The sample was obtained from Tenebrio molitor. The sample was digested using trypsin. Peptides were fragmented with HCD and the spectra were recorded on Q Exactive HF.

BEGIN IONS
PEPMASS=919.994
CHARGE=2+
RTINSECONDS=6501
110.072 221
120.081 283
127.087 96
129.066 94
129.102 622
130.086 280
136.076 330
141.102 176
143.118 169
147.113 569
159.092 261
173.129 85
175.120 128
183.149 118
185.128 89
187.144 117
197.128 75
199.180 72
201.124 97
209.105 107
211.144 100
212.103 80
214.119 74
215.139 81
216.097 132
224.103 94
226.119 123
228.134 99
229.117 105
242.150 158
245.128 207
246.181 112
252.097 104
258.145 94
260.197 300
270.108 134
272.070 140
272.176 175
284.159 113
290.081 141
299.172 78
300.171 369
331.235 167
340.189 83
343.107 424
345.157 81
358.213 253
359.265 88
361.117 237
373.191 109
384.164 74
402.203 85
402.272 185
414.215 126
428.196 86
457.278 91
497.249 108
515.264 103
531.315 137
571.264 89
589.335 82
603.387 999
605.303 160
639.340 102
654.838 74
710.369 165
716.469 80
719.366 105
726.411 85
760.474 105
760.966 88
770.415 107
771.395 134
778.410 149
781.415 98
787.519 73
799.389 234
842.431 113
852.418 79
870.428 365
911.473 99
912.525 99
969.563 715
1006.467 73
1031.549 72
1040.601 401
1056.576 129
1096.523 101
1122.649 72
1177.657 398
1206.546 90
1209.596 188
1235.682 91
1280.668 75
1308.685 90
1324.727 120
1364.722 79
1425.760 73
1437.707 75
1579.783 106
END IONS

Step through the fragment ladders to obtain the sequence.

The 2+ precursor ion, m/z 919.994, has neutral mass 1837.973 Da.

For the y series, read from the C-terminus and start from water plus a proton (19.018):
y1 147.113: +128.095 = K
y2 260.197: +113.084 = L/I
y3 331.235: +71.038 = A
y4 402.272: +71.037 = A
y5 531.315: +129.043 = E
y ion 969.563: +438.248 = a gap of unknown composition
y ion 1040.601: +71.038 = A
y ion 1177.657: +137.056 = H
y ion 1324.727: +147.070 = F
y ion 1425.760: +101.033 = T
From the final y ion to the whole peptide (MH+): 413.22 = a gap of unknown composition

With a proton (1.007) as the starting point, the b ladder from the N-terminus reads:
b2 300.171: +299.164 = tentatively L/I + W, order unknown
b3 414.215: +114.044 = N
b4 515.264: +101.049 = T
b6 799.389: +284.125 = tentatively F + H, order unknown
b7 870.428: +71.039 = A
b9 1096.523: +226.095 = tentatively E + P, order unknown
b10 1209.596: +113.073 = L/I
b12 1437.707: +228.111 = tentatively D + L/I, or E + V, or M + P, order unknown
b14 1579.783: +142.076 = maybe A + A
Interval from the last b ion to the full peptide (MH+ less H2O): 241.19 = tentatively K + L/I, order unknown

Between the cleavages of b 1209.596 and y 531.315, by the precursor mass: 99.08 = V

Putting the steps together: (299.164 Da)NTFHA(226.095 Da)LVEAALK. This is not a full sequence. L is written for L/I.

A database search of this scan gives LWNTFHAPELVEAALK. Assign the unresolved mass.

- LW: calculated 299.163, observed 299.164
- PE: calculated 226.095, observed 226.095
Peptide mass: 1837.973 Da (calculated).

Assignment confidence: 99%
Fragment ions:
110.072  imm. H
120.081  imm. F
129.102  y1-H2O
130.086  y1-NH3
147.113  y1
159.092  imm. W
185.128  internal AL
201.124  internal VE-CO
209.105  internal HA
216.097  internal NT
229.117  internal VE
260.197  y2
272.176  a2
300.171  b2
331.235  y3
340.189  internal PEL
402.272  y4
414.215  b3
497.249  b4-H2O
515.264  b4
531.315  y5
589.335  y11^2+
605.303  b10^2+
639.340  internal PELVEA
654.838  b11^2+
719.366  b12^2+
770.415  y14^2+
771.395  a6
799.389  b6
842.431  a7
852.418  b7-H2O
870.428  b7
911.473  parent-NH3^2+
969.563  y9
1040.601  y10
1096.523  b9
1177.657  y11
1209.596  b10
1308.685  b11
1324.727  y12
1425.760  y13
1437.707  b12
1579.783  b14